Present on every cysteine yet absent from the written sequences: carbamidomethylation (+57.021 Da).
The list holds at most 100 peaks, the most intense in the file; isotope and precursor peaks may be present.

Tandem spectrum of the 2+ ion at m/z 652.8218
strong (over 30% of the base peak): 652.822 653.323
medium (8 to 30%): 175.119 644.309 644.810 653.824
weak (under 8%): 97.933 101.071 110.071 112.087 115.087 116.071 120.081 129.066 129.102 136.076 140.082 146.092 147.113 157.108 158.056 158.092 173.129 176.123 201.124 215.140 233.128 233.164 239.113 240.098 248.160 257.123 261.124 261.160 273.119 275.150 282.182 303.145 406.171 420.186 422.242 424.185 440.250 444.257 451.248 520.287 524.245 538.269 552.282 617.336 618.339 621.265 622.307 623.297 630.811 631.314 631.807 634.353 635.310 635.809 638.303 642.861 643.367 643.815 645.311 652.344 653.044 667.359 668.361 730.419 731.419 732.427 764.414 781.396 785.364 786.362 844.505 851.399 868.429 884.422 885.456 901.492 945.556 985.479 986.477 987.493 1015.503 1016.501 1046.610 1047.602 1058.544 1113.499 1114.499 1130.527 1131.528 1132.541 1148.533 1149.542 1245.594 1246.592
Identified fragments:
p++ 652.822
p++ M+1 653.323
p++ M+2 653.824
y1 175.119
p-NH3++ 644.309
p-NH3++ M+1 644.810
b9 1130.527
b9 M+1 1131.528
immonium F 120.081
y1-H2O 157.108
y9 1148.533
immonium R-NH3 112.087
y9 M+1 1149.542
y2-NH3 273.119
p-NH3++ M+2 645.311
y8 985.479
p-H2O++ 643.815
y1-NH3 158.092
y6 785.364
b6 781.396
b7 868.429
b9 M+2 1132.541
y1 M+1 176.123
b4 520.287
b9-NH3 1113.499
immonium Y 136.076
b5 667.359
y8 M+1 986.477
int TV-CO 173.129
int TV 201.124
y7 884.422
y3-NH3 420.186
b8 1015.503
y4 524.245
b9-NH3 M+1 1114.499
y5-NH3 621.265
b8 M+1 1016.501
b7-NH3 851.399
b2-NH3 303.145
y6 M+1 786.362
b5 M+1 668.361
Proposed sequence: RYTVFNSFDR
Match confidence: 99%
Mods: none; Bonds covered: 9 of 9; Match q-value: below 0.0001

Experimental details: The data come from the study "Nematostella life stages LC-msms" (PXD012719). The specimen is from Nematostella vectensis. Cleavage enzyme: trypsin. Instrument: Q Exactive; fragmentation: HCD.